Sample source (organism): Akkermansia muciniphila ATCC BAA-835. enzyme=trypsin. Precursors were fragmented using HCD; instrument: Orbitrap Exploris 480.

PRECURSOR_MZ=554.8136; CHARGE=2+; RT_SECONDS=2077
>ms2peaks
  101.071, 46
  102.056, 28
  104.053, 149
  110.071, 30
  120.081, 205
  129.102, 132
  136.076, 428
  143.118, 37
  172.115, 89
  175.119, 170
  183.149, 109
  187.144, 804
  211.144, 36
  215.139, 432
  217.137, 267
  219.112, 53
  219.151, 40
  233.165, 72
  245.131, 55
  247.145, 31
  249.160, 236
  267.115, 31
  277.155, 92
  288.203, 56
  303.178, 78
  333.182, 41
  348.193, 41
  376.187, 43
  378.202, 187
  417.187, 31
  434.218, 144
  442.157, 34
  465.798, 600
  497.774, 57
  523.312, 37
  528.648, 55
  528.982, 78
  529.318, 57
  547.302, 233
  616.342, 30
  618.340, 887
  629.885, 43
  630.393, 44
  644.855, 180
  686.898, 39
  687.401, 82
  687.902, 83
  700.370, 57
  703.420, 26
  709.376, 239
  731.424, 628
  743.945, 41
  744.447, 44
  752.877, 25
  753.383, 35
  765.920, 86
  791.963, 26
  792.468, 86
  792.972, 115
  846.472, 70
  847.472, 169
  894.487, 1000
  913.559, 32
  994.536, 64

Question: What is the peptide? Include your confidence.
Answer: TLYIALMGAR [99%]

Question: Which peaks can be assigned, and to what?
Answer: 894.487 [y8] | 618.340 [y6] | 187.144 [a2] | 731.424 [y7] | 215.139 [b2] | 136.076 [imm. Y] | 217.137 [internal LM-CO] | 249.160 [internal LY-CO] | 547.302 [y5] | 378.202 [b3] | 175.119 [y1] | 104.053 [imm. M] | 434.218 [y4] | 277.155 [internal LY] | 303.178 [y3] | 245.131 [internal LM] | 348.193 [internal YIA] | 417.187 [y4-NH3]

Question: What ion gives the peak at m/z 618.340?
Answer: For m/z 618.340, the assignment is y6: the last 6 residues (ALMGAR), charge 1+.

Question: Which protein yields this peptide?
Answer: Transcription-repair-coupling factor (mfd, A0A6N2TLU5), residues 703 to 712.

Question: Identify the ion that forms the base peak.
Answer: At m/z 894.487: y8, corresponding to the last 8 residues (YIALMGAR), charge 1+.

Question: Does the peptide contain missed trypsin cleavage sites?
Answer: There are none.